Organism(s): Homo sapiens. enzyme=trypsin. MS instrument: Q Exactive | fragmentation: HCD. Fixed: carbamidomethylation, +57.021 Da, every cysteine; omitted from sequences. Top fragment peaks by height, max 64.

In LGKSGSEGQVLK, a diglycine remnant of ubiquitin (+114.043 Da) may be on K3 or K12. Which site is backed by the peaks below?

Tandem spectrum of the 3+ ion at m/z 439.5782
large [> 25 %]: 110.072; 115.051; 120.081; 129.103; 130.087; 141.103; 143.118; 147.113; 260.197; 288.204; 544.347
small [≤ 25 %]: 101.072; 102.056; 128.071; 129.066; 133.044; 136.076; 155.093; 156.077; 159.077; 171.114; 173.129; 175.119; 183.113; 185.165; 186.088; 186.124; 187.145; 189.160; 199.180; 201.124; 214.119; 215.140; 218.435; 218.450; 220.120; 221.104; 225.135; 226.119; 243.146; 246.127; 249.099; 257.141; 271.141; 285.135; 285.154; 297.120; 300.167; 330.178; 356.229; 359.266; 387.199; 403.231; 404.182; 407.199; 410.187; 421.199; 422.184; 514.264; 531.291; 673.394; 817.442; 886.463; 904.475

The ions y1 at 147.113, y2 at 260.197 and y5 at 544.347 fit K3 and not K12. It is on K3, making the peptide LGK(gg)SGSEGQVLK.

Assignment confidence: 99%
Fragment annotation: {"101.072": "Q immonium", "102.056": "E immonium", "129.103": "y1-H2O", "130.087": "y1-NH3", "143.118": "a2", "147.113": "y1", "171.114": "b2", "260.197": "y2", "285.154": "GQV internal", "359.266": "y3", "387.199": "b7^2+", "544.347": "y5", "673.394": "y6", "817.442": "y8", "886.463": "y9-H2O", "904.475": "y9"}